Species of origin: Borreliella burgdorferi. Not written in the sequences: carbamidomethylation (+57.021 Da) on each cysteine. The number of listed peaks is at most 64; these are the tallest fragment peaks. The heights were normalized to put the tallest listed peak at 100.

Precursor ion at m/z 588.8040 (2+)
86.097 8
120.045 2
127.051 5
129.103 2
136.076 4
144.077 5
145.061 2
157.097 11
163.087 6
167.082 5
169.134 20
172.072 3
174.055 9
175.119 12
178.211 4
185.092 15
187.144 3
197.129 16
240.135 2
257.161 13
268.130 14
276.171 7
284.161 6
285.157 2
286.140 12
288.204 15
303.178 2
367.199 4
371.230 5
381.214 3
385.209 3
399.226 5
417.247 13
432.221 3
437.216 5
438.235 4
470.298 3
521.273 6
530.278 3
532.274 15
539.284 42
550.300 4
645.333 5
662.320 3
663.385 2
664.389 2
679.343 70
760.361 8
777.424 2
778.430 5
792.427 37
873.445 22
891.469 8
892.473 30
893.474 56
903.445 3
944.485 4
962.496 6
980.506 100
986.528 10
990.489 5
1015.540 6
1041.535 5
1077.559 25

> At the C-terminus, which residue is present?
Arginine, i.e. R.

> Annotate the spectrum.
792.427	y6
288.204	y2
532.274	y4
417.247	y3
175.119	y1
86.097	immonium L/I
760.361	b6
645.333	b5

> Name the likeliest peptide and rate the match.
(+42.01)-ARDFIN(+0.98)ELR
Reliability: highly likely
Also possible: (+42.01)-ARDIFN(+0.98)ELR - less likely